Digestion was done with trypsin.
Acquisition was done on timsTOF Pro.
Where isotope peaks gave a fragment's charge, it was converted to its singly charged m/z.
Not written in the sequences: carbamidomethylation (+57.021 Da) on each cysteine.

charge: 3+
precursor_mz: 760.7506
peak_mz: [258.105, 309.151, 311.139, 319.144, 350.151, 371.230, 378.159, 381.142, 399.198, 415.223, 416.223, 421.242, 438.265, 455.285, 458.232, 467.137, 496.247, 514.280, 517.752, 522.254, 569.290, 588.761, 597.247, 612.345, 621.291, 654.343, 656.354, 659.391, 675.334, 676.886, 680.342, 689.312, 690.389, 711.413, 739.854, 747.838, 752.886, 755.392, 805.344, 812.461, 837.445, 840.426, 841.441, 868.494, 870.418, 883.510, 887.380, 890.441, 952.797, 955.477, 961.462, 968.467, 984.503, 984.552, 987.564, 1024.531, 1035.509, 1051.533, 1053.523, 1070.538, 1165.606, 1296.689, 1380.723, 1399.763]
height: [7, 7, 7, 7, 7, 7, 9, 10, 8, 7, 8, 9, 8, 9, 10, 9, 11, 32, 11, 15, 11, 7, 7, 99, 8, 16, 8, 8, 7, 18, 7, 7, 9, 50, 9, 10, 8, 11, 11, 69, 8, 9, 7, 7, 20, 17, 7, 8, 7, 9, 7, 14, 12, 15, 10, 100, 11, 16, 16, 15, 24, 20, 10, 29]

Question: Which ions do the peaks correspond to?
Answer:
- internal ATVV, 371.230
- y4-NH3, 399.198
- y4, 416.223
- b4-NH3, 421.242
- b4, 438.265
- y5-NH3, 496.247
- y6, 612.345
- b6, 654.343
- y7, 711.413
- b7, 755.392
- y8, 812.461
- b8, 870.418
- y9, 883.510
- y10, 984.552
- b10-NH3, 1053.523
- b10, 1070.538
- b11-H2O, 1165.606
- b12, 1296.689
- b13-NH3, 1380.723

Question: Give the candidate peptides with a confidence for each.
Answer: PINISETDLSLLTATVVPPSGR, 0.99

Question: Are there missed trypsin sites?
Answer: No, none.

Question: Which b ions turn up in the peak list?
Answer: b4, b6, b7, b8, b10 and b12.